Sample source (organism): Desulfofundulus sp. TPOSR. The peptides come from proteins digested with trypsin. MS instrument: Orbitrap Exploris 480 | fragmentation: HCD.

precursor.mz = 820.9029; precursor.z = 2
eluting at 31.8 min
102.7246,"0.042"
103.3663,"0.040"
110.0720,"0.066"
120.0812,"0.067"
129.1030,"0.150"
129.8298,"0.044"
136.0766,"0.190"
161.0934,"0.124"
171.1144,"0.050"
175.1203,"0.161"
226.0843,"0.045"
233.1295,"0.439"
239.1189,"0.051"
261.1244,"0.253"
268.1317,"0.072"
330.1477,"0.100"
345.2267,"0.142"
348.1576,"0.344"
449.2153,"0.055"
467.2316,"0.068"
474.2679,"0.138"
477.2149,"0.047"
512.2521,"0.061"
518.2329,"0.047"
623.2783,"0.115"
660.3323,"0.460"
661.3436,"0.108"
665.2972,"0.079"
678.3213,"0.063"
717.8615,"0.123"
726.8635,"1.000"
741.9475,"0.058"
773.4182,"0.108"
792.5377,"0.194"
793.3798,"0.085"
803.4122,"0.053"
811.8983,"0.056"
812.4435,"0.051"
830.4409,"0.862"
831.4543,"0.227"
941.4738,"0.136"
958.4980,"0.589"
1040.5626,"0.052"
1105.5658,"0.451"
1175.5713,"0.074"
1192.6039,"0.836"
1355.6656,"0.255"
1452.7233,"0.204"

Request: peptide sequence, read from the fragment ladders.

The 2+ precursor ion, m/z 820.9029, has neutral mass 1639.791 Da.

From the C-terminus, the y series, with water plus one proton (19.018) as its origin:
y1 175.1203: +156.1025 = R
y3 345.2267: +170.1064 = maybe A + V, or G + L/I; order not shown
y4 474.2679: +129.0412 = E
y? 660.3323: +186.0644 = maybe W, or A + D, or E + G; order not shown
y? 773.4182: +113.0859 = L/I
y? 830.4409: +57.0227 = G
y? 958.4980: +128.0571 = Q
y? 1105.5658: +147.0678 = F
y? 1192.6039: +87.0381 = S
y? 1355.6656: +163.0617 = Y
y? 1452.7233: +97.0577 = P
Step from the final y ion to the whole peptide (MH+): 188.08 = maybe G + M, or S + T; order not shown

So far the sequence reads <gap 188.08>PYSFQGL<gap 186.0644>E<gap 170.1064>R, with masses in place of the unread parts. Mass does not tell L from I, so L stands for either.

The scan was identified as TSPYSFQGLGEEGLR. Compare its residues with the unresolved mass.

TS weighs 188.080, for the gap of 188.08.
GE weighs 186.064, for the gap of 186.0644.
GL weighs 170.106, for the gap of 170.1064.
Total: 1639.784 Da calculated, 1639.791 Da from the precursor.

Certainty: confident, 99%
Fragment assignments: 120.08 -> Imm-F | 136.08 -> Imm-Y | 161.09 -> a2 | 171.11 -> internal GL | 175.12 -> y1 | 233.13 -> internal PY-CO | 261.12 -> internal PY | 268.13 -> b3-H2O | 330.15 -> internal SPY-H2O | 345.23 -> y3 | 348.16 -> internal SPY | 474.27 -> y4 | 518.23 -> b5-H2O | 660.33 -> y6 | 665.30 -> b6-H2O | 717.86 -> y13-H2O^2 | 726.86 -> y13^2 | 773.42 -> y7 | 811.90 -> parent-H2O^2 | 830.44 -> y8 | 941.47 -> y9-NH3 | 958.50 -> y9 | 1105.57 -> y10 | 1175.57 -> y11-NH3 | 1192.60 -> y11 | 1355.67 -> y12 | 1452.72 -> y13